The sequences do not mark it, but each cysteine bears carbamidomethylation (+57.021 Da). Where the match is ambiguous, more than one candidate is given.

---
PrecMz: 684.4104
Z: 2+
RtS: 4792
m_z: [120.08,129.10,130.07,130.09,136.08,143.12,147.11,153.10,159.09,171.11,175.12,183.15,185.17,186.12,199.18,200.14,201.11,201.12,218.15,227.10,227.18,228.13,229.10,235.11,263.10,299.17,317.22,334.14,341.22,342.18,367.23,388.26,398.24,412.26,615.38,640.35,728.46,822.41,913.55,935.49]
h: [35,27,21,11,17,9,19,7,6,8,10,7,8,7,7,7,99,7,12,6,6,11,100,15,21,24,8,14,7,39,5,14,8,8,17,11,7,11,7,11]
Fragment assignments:
m/z 147.11: y1
m/z 218.15: y2
m/z 317.22: y3
m/z 388.26: y4
m/z 615.38: y7
m/z 728.46: y8
m/z 913.55: y10
m/z 229.10: b2
m/z 342.18: b3
m/z 640.35: b6
m/z 129.10: y1-H2O
m/z 130.09: y1-NH3
m/z 200.14: y2-H2O
m/z 201.12: y2-NH3
m/z 201.11: a2
m/z 143.12: internal IG-CO
m/z 171.11: internal IG
m/z 199.18: internal LL-CO
m/z 227.18: internal LL
m/z 228.13: internal LN
m/z 299.17: internal LNA
m/z 341.22: internal LLN
m/z 412.26: internal LLNA
Putative peptide: [+26.0157]-AMLLNAIGGIAVAK (prob. 90%)
PTMs: an acetaldehyde adduct on the N-terminus
Explained intensity: 69%
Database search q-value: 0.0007
Protein: Glycine reductase complex protein GrdD (grdD, Q73R52)
Protein positions: 139-152

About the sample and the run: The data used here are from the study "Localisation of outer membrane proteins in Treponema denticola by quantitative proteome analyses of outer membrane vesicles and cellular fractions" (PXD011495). Organism: Treponema denticola ATCC 35405. Digestion enzyme: trypsin. Instrument: Q Exactive (fragmentation by HCD).